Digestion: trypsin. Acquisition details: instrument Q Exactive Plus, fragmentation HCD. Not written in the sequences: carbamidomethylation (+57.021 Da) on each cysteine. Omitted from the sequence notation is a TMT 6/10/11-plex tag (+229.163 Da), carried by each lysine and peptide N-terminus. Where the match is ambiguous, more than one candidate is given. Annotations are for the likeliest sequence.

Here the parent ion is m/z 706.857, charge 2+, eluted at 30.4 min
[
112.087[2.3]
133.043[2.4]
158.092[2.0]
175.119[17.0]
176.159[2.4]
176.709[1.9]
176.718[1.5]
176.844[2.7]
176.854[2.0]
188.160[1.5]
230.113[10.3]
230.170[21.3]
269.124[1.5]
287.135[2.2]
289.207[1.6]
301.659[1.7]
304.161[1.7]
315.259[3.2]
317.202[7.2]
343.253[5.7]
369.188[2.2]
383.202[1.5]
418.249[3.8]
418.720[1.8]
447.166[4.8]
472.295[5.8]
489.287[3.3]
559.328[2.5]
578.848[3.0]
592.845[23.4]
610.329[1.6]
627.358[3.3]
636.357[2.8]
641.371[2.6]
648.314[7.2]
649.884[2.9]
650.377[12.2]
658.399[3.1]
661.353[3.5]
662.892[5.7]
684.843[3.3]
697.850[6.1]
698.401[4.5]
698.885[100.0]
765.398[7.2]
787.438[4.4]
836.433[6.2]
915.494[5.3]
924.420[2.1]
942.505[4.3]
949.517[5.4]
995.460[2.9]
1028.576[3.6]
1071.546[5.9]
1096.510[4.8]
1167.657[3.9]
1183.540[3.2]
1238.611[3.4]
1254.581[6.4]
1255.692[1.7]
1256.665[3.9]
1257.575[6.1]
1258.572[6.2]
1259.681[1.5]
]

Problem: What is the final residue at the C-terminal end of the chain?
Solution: R = arginine.

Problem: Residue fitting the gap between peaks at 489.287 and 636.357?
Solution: The separation is 147.070, consistent with phenylalanine (F) at residue mass 147.068.

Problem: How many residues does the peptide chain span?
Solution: Peptide length = 10 residues.

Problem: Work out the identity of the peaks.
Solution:
* 230.170 = whole tag
* 175.119 = y1
* 317.202 = b1
* 648.314 = y5
* 765.398 = b5
* 836.433 = b6
* 697.850 = precursor-H2O++
* 949.517 = b7
* 447.166 = y3-NH3
* 1096.510 = y9
* 418.249 = b2
* 489.287 = b3
* 995.460 = y8
* 636.357 = b4
* 133.043 = imm C(cam)
* 112.087 = imm R-NH3
* 287.135 = y2-NH3
* 924.420 = y7
* 158.092 = y1-NH3
* 304.161 = y2
* 289.207 = a1

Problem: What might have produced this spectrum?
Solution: STAFEALCER - 99%